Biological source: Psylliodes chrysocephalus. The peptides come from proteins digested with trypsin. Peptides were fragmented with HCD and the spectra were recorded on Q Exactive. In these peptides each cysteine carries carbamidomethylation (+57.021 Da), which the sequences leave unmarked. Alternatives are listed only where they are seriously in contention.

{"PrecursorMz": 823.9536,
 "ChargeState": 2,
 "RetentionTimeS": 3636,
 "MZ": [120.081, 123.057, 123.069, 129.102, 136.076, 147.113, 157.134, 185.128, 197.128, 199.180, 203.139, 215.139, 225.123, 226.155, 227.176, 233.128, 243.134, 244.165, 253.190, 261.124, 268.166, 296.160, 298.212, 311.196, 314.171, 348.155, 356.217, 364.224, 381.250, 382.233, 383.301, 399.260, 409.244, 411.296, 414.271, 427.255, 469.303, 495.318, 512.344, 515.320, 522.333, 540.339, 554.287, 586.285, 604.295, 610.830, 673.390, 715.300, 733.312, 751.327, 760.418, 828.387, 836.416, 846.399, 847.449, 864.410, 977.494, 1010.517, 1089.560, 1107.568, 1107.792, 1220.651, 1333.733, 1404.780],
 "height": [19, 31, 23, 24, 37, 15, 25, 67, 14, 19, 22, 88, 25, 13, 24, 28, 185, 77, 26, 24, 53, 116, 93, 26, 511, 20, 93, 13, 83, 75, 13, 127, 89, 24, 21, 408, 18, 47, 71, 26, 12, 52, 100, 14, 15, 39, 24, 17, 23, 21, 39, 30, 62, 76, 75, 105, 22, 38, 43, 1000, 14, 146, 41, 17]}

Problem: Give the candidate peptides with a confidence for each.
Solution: ELALLPYSSGTTGLPK (prob. 0.99)

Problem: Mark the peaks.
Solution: 1107.57 = y11 | 314.17 = b3 | 427.26 = b4 | 243.13 = b2 | 1220.65 = y12 | 399.26 = a4 | 296.16 = b3-H2O | 554.29 = y11++ | 298.21 = int. LAL | 409.24 = b4-H2O | 215.14 = a2 | 244.17 = y2 | 847.45 = y9 | 512.34 = a5 | 185.13 = int. LA | 268.17 = int. GLP | 540.34 = b5 | 1089.56 = y11-H2O | 1333.73 = y13 | 610.83 = y12++ | 760.42 = y8 | 1010.52 = y10 | 136.08 = immonium Y | 233.13 = int. PY-CO | 515.32 = y5 | 157.13 = int. LA-CO | 225.12 = b2-H2O | 411.30 = int. LALL | 129.10 = y1-H2O | 227.18 = int. LL | 673.39 = y7 | 261.12 = int. PY | 414.27 = y4 | 348.16 = int. PYS | 199.18 = int. LL-CO | 1404.78 = y14 | 147.11 = y1 | 226.16 = y2-H2O | 522.33 = b5-H2O

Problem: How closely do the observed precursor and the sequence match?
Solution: Calculation gives m/z 823.9536, hence an error of 0.0 ppm.

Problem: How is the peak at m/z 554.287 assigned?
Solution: The signal at m/z 554.287 corresponds to y11++, namely the last 11 residues (PYSSGTTGLPK), charge 2+.

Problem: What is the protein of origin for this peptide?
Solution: Luciferin 4-monooxygenase (PSYICH_LOCUS7509, A0A9P0CUF8), residues 241 to 256.